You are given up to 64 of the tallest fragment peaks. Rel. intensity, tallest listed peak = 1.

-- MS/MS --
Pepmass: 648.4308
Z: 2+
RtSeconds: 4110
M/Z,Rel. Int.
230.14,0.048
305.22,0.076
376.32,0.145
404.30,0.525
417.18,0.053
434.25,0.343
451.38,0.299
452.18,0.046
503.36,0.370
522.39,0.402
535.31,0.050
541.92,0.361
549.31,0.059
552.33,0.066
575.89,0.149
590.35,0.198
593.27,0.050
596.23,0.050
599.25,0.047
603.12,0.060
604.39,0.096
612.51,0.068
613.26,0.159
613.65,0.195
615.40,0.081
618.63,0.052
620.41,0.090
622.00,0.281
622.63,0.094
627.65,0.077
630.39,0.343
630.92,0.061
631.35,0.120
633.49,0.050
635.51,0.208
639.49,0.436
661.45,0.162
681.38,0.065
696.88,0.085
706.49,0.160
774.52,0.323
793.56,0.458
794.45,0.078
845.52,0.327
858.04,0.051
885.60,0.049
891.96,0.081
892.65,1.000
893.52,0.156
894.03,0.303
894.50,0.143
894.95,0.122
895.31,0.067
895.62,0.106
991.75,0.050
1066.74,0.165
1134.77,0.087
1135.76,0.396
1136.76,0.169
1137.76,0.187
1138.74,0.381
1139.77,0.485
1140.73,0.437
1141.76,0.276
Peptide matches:
* [TMTpro]-VVSALAK[TMTpro], 99%
Precursor error: +0.1 ppm; Share of listed intensity explained: 44%; Taxon: Streptomyces formicae; Residues the ladder does not order: none
Fragment ions: 451.38 [y1]; 522.39 [y2]; 635.51 [y3]; 706.49 [y4]; 793.56 [y5]; 892.65 [y6]; 404.30 [b1]; 503.36 [b2]; 590.35 [b3]; 661.45 [b4]; 774.52 [b5]; 845.52 [b6]; 376.32 [a1]; 633.49 [a4]; 639.49 [precursor-H2O 2+]; 452.18 [y1 isotope]; 794.45 [y5 isotope]; 893.52 [y6 isotope]

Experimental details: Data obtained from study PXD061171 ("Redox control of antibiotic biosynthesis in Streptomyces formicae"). The sample was taken from Streptomyces formicae. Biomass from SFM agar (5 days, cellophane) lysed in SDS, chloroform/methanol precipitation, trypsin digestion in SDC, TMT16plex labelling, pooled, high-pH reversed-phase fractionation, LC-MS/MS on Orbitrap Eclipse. Sample conditions: material: whole-cell biomass; medium: SFM agar; time: 5 days growth. The peptides result from digestion with trypsin. The peptide ions were fragmented by CID; the mass spectrometer was Orbitrap Eclipse. Fragment masses are of low resolution, good to about 0.5 m/z.